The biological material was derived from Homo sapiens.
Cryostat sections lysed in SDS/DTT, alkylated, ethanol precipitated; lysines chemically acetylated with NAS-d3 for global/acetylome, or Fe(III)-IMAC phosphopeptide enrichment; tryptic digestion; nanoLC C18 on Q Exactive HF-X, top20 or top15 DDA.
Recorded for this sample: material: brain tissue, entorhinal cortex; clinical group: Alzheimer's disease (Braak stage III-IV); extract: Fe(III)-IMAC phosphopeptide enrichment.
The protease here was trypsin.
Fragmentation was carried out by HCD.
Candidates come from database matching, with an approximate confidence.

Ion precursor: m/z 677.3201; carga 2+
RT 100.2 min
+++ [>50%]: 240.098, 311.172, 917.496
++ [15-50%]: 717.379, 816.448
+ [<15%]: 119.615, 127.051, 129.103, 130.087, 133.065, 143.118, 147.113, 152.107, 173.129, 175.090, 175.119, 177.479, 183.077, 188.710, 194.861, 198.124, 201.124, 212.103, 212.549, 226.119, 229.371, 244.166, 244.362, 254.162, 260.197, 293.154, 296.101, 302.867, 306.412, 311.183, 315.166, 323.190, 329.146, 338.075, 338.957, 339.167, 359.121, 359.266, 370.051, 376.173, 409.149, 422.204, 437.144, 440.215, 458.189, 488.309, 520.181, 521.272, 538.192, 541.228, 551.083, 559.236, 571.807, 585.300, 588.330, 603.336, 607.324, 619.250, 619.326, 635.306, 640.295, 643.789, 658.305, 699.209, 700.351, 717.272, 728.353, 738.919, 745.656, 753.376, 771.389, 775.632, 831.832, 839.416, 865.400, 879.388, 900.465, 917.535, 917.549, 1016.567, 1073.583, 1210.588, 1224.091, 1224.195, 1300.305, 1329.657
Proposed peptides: {"(+42.01)-AS(+79.97)GVTVNDEVIK": "secure, 99%"}
Calculated monoisotopic mass: 1352.6225 Da | Explained intensity: 65% | Cleavages seen: 10 of 11 | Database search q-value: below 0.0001 | Taxon: Homo sapiens | Measured neutral mass: 1352.626 Da | Residues the ladder does not order: A1-S2
Annotation: {"129.103": "y1-H2O", "130.087": "y1-NH3", "147.113": "y1", "173.129": "internal-VT-CO", "183.077": "b2-H3PO4", "201.124": "internal-VT", "240.098": "b3-H3PO4", "260.197": "y2", "315.166": "internal-TVN", "329.146": "internal-VND", "338.075": "b3", "339.167": "b4-H3PO4", "359.121": "internal-NDE", "359.266": "y3", "409.149": "a4", "437.144": "b4", "440.215": "b5-H3PO4", "458.189": "internal-VNDE", "488.309": "y4", "520.181": "b5-H2O", "538.192": "b5", "571.807": "y11-H3PO4++", "603.336": "y5", "619.250": "b6-H2O", "700.351": "y6-NH3", "717.379": "y6", "816.448": "y7", "900.465": "y8-NH3", "917.496": "y8", "1016.567": "y9", "1073.583": "y10"}